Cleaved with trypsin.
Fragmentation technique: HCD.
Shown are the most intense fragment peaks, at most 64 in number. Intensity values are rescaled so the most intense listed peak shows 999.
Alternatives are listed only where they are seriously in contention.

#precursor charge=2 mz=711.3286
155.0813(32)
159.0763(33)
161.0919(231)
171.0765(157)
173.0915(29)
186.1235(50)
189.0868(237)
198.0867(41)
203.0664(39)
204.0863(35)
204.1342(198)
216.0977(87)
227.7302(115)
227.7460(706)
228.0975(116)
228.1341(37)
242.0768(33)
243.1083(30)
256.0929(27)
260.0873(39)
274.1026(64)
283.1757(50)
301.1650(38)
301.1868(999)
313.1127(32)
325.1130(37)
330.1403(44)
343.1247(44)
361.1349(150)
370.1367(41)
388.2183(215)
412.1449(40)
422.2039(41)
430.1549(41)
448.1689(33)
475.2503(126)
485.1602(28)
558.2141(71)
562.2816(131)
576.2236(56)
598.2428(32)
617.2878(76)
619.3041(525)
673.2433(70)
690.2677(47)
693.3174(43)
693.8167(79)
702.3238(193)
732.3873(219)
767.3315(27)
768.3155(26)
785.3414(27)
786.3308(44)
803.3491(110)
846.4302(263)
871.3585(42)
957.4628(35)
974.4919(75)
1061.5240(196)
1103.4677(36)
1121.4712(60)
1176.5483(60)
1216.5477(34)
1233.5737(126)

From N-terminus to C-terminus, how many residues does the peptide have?
15 residues in total.

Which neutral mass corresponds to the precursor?
1420.643 Da, i.e. (m/z − 1.00728) × 2.

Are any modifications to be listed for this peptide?
None.

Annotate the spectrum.
y3+ at 301.1868, y7+ at 619.3041, y9+ at 846.4302, b2+ at 189.0868, a2+ at 161.0919, y8+ at 732.3873, y4+ at 388.2183, y2+ at 204.1342, y11+ at 1061.5240, precursor-H2O++ at 702.3238, b2-H2O+ at 171.0765, b4+ at 361.1349, y6+ at 562.2816, y5+ at 475.2503, y13+ at 1233.5737, b3-H2O+ at 228.0975, b8+ at 803.3491, SQ internal at 216.0977, y13++ at 617.2878, y10+ at 974.4919, b6-H2O+ at 558.2141, b7-NH3+ at 673.2433, TGD internal at 274.1026, y12+ at 1176.5483, b12+ at 1121.4712, b6+ at 576.2236, y2-H2O+ at 186.1235, y3-H2O+ at 283.1757, b7+ at 690.2677, b8-NH3+ at 786.3308, SQN internal at 330.1403, b4-H2O+ at 343.1247, b5-H2O+ at 430.1549, SQ-H2O internal at 198.0867, GDS internal at 260.0873, DS internal at 203.0664, NL internal at 228.1341, b12-H2O+ at 1103.4677, y10-NH3+ at 957.4628, y13-NH3+ at 1216.5477, b5+ at 448.1689, GDS-H2O internal at 242.0768, TG internal at 159.0763, PG internal at 155.0813, QN internal at 243.1083, b8-H2O+ at 785.3414, TGD-H2O internal at 256.0929

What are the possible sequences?
STGDSQNLGSSSPGK
Match probability: 0.99

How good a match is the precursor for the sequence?
The m/z calculates to 711.3288, so the error is -0.3 ppm.

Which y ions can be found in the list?
y2, y3, y4, y5, y6, y7, y8, y9, y10, y11, y12 and y13.

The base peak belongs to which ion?
It is y3+ at m/z 301.1868: the last 3 residues (PGK), charge 1+.